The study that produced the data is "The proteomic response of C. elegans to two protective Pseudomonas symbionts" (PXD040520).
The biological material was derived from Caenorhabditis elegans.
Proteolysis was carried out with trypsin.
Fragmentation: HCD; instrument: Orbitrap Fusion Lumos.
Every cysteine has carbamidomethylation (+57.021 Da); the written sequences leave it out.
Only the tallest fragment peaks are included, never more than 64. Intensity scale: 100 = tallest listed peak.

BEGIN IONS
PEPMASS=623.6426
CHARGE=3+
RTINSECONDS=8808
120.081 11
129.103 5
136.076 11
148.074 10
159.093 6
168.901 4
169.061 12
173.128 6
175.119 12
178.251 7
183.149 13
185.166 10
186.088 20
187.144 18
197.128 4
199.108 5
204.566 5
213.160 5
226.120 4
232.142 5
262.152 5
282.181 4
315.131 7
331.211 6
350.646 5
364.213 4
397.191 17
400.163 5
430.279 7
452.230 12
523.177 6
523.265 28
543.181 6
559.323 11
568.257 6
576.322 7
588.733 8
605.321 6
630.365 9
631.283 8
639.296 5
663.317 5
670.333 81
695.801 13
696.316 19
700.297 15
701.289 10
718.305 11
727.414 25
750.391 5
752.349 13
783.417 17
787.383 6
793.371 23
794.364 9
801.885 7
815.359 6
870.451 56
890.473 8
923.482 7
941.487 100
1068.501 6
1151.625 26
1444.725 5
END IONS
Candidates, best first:
  GQETSTNPIASIFAW[Trp->Kynurenin]SR: 90%
Modified residues: oxidation to kynurenine on W15
Molecular formula: C81H125N23O28
Precursor error: -0.3 ppm
Species: Caenorhabditis elegans
Neutral mass: 1867.906 Da
Order not fixed by the main ion series: G1-Q2, T4-N7
Marked peaks: 175.119 (y1), 262.152 (y2), 452.230 (y3), 523.265 (y4), 670.333 (y5), 783.417 (y6), 870.451 (y7), 941.487 (y8), 1151.625 (y10), 576.322 (y10(2+)), 186.088 (b2), 315.131 (b3), 718.305 (b7), 815.359 (b8), 923.482 (y8-H2O), 169.061 (b2-NH3), 700.297 (b7-H2O), 1068.501 (b11-H2O), 282.181 (internal PIA), 120.081 (immonium F), 159.093 (immonium W)